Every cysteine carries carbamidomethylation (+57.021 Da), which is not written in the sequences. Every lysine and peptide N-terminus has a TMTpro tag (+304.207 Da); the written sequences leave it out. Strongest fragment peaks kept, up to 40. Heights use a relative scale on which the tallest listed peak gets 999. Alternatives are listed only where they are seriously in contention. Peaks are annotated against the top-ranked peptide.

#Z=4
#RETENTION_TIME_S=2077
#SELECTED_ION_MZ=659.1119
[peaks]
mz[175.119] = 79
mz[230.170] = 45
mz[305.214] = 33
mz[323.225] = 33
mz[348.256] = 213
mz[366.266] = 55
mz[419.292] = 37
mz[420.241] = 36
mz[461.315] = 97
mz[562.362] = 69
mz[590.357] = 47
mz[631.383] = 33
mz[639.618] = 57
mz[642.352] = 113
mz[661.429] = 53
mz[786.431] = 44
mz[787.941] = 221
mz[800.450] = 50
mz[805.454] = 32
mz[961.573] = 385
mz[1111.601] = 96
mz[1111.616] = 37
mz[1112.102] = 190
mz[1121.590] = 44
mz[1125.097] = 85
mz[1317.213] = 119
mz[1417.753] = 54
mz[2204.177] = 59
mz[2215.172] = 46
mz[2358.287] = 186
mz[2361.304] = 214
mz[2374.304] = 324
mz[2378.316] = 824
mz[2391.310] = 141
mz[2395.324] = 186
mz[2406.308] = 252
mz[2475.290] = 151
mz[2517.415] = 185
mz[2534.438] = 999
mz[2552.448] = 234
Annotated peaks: y5 = 961.573, b9-98^2 = 787.941, b13-98 = 2361.304, precursor^2 = 1317.213, y1 = 175.119, b1 = 420.241, intact tag = 305.214
Putative peptide: DEKRPEAAS[Phospho]PQKER
How sure: 60%

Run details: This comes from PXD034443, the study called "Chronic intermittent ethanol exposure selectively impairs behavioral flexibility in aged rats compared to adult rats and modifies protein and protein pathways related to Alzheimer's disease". Source species: Rattus norvegicus. Recorded for this sample: material: hippocampus; time: aged (70 weeks old at start); extract: phosphopeptide enrichment; tmt mix: ethanol gavage and water gavage rats; fraction: 5. Protein cleavage by trypsin. Run on Q Exactive HF.